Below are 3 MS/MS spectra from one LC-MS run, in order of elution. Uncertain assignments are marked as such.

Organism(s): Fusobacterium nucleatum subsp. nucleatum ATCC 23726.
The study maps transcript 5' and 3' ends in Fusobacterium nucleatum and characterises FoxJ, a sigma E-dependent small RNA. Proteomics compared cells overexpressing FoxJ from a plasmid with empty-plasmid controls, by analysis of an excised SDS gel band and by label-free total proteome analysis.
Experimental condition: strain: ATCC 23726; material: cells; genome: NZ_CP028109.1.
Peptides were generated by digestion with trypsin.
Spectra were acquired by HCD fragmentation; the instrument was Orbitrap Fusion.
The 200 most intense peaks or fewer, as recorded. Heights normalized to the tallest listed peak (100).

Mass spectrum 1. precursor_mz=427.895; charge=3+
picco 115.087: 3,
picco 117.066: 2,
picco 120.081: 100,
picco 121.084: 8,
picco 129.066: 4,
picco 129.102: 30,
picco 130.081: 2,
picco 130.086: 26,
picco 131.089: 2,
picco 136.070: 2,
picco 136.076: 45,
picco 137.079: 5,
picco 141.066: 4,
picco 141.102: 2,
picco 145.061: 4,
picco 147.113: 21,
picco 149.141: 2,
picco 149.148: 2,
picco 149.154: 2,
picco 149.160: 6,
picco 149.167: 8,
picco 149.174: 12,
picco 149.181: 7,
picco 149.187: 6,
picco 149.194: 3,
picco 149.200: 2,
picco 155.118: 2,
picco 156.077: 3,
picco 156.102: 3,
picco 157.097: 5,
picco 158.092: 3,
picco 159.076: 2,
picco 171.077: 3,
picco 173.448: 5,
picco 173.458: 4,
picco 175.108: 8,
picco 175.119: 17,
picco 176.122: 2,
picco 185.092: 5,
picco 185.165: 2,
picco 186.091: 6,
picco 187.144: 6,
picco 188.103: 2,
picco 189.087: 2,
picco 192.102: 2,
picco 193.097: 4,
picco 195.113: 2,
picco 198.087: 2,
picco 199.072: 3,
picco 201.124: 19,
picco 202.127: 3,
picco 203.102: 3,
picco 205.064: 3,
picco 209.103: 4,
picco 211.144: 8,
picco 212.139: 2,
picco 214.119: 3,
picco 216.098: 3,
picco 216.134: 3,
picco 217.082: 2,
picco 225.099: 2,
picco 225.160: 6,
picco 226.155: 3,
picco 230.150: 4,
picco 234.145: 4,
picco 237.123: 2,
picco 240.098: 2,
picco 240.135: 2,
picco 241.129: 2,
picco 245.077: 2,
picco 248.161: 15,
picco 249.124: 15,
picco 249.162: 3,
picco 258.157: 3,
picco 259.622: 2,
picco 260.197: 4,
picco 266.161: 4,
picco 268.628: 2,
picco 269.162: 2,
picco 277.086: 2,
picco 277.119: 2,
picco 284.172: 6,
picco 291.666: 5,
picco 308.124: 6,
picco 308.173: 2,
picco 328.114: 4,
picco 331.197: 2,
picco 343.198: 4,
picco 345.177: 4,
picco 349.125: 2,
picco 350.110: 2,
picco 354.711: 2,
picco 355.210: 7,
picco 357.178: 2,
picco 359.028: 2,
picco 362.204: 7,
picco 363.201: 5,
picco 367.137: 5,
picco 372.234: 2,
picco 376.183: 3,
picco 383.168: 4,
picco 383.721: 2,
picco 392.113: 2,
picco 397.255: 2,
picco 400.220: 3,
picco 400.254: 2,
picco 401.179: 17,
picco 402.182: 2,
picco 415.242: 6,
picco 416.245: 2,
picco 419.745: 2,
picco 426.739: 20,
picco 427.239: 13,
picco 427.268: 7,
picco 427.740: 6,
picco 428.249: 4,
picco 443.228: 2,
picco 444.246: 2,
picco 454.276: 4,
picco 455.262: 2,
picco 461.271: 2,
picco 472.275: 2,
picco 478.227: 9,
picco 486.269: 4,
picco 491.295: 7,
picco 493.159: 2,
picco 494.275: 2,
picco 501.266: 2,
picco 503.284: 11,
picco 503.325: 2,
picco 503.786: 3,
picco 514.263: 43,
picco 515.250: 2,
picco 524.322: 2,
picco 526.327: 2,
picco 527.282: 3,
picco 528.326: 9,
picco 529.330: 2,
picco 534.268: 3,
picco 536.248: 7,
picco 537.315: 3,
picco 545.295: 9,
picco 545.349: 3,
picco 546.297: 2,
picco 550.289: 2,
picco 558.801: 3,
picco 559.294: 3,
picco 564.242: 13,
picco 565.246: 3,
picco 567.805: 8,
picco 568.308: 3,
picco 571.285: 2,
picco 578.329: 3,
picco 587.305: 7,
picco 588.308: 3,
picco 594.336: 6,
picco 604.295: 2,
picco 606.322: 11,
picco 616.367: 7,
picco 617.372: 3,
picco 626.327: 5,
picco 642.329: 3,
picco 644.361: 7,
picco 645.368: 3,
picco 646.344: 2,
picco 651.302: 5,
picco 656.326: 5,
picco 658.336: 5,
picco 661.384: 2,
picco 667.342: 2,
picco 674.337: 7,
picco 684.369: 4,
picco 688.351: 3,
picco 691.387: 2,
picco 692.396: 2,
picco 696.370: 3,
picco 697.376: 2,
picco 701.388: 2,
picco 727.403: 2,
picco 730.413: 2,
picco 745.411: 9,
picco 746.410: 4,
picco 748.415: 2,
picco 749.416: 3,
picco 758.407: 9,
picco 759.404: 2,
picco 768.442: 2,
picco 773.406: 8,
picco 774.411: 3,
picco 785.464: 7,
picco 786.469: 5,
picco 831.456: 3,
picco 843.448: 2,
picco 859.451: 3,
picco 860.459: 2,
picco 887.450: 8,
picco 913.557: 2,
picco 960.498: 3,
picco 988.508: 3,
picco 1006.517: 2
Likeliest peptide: unknown

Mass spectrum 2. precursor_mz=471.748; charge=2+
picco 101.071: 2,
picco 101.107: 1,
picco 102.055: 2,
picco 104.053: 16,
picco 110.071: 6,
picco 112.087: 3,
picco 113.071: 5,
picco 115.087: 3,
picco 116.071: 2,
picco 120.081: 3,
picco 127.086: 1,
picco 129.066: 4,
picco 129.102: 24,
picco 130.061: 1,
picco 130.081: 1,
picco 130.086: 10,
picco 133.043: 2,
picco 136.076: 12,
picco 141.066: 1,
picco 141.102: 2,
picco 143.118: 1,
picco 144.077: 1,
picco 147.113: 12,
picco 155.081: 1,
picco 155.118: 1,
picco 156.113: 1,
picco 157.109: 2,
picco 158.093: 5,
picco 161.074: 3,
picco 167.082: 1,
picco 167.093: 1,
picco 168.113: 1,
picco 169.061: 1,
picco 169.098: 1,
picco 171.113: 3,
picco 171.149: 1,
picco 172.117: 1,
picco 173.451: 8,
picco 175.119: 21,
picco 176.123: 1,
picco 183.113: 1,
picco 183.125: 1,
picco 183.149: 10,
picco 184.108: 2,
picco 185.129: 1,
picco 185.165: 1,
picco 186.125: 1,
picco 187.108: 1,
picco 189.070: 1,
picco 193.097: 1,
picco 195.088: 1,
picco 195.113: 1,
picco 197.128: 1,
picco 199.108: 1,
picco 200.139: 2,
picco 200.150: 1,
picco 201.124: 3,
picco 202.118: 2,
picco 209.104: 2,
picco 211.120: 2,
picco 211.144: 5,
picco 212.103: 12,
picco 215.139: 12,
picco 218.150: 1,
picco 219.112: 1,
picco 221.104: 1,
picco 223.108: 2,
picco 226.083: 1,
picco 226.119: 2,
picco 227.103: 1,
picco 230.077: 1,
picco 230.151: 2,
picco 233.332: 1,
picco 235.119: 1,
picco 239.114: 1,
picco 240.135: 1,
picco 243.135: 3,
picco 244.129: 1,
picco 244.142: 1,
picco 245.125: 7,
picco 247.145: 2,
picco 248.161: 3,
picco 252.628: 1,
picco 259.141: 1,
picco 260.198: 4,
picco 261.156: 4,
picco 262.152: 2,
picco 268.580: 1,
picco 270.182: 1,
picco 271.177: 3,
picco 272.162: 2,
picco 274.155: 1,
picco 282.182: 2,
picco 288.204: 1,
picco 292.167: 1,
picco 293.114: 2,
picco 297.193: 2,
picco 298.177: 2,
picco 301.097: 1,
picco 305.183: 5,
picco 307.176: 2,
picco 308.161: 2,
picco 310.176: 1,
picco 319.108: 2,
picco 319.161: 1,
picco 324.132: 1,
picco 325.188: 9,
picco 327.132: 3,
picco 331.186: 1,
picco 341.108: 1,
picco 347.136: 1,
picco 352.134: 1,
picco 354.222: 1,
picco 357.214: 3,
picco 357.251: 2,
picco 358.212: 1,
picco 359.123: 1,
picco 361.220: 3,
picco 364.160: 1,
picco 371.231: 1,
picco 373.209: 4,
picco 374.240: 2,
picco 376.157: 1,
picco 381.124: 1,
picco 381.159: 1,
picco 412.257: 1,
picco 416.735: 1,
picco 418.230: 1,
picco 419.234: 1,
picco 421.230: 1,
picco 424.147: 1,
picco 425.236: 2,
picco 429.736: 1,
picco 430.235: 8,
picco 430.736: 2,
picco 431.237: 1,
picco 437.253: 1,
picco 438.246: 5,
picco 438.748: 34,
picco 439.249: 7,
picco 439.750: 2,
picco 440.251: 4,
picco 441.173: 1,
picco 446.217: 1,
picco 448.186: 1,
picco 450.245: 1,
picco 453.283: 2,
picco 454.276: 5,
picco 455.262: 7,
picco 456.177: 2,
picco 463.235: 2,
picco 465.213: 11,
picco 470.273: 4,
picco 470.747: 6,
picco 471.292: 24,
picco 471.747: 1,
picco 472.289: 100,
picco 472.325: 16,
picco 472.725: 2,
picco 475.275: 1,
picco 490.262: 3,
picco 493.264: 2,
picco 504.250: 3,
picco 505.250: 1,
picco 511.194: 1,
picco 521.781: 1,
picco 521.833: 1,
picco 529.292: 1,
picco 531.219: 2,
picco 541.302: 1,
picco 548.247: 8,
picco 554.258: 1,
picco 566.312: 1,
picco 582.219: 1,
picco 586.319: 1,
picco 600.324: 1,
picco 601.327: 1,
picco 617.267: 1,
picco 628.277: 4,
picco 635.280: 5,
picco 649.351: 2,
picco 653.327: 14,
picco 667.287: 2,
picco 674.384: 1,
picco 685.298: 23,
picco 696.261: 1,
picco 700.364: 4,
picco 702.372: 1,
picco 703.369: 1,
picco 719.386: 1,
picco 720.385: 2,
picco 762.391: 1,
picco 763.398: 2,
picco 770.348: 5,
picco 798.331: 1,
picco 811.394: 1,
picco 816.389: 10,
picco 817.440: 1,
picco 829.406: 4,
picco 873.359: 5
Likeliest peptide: IENDPNIK, probability 0.80 or anything else, probability 0.20
Fragment matches: 147.113 [y1 +K], 260.198 [y2 +I], 374.240 [y3 +N], 586.319 [y5 +DP], 700.364 [y6 +N], 829.406 [y7 +E], 243.135 [b2 +IE], 129.102 [y1-H2O], 130.086 [y1-NH3], 357.214 [y3-NH3], 453.283 [y4-H2O], 811.394 [y7-H2O], 215.139 [a2], 463.235 [precursor-NH3²⁺], 471.747 [precursor²⁺], 101.107 [immonium K], 102.055 [immonium E]
Further peaks fit a co-eluting peptide: AGMGYC[Carbamidomethyl]GTK (2+, m/z 472.70): 129.066 [b2], 248.161 [y2], 305.183 [y3], 465.213 [y4], 628.277 [y5], 685.298 [y6], 873.359 [y8]

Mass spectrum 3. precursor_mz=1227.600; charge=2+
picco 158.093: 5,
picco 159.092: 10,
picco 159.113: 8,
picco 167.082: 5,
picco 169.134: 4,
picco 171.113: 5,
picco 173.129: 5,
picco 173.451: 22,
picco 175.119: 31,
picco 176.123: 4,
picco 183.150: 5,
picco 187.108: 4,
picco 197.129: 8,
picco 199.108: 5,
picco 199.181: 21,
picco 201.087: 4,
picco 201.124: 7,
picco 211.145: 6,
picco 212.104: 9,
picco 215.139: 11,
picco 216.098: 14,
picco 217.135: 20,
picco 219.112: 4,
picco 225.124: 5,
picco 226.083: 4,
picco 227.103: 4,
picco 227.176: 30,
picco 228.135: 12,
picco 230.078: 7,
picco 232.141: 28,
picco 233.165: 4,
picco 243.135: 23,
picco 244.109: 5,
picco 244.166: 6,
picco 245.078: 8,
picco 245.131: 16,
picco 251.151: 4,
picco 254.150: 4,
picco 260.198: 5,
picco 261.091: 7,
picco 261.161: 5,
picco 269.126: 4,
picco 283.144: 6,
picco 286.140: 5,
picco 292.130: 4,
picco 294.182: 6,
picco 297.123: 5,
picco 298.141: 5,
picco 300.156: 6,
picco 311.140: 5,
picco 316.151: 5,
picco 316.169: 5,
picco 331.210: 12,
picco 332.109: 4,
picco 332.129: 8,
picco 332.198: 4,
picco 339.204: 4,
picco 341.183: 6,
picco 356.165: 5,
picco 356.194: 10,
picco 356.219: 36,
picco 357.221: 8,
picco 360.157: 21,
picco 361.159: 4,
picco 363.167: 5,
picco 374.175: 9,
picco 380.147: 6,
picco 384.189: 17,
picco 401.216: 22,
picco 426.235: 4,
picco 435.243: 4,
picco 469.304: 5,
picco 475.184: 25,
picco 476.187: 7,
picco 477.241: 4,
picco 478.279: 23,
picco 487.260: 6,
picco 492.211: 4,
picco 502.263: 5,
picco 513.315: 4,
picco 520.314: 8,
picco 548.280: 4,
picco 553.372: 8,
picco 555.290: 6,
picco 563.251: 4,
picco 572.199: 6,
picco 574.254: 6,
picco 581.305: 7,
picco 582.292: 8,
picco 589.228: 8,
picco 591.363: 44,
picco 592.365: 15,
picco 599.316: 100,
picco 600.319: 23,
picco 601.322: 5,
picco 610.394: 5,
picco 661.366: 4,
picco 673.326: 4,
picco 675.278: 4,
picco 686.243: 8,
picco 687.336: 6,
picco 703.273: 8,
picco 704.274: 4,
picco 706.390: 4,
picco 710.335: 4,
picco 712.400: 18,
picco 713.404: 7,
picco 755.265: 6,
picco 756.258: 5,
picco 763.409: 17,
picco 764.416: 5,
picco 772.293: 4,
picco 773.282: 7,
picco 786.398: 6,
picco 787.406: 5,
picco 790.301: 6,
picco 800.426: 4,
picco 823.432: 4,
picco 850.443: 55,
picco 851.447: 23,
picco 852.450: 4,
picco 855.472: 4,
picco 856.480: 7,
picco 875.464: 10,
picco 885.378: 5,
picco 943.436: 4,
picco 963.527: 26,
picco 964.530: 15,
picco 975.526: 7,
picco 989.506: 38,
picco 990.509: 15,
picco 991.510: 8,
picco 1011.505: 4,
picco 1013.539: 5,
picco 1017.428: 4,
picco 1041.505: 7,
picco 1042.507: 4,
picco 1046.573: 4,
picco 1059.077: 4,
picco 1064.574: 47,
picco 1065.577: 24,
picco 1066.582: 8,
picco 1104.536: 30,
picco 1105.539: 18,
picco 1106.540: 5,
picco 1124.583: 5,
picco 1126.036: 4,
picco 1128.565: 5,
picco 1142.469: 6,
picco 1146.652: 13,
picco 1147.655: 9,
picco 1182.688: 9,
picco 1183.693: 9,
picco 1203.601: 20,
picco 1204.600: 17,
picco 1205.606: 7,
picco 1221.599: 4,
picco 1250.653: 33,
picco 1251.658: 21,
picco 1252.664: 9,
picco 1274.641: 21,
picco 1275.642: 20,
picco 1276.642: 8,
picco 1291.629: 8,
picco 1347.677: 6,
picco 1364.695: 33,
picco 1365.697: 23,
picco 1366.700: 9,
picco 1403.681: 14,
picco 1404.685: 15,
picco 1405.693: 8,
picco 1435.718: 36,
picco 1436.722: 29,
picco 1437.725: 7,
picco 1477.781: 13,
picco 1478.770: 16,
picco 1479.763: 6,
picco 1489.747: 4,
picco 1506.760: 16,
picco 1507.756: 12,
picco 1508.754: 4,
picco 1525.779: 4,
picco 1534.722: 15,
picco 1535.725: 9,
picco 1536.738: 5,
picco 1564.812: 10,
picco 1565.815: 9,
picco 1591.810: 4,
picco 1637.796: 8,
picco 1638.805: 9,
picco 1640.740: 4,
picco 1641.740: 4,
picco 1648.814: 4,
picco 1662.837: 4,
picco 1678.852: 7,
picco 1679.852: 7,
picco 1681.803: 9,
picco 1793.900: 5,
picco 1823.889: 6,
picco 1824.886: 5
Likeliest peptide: no confident match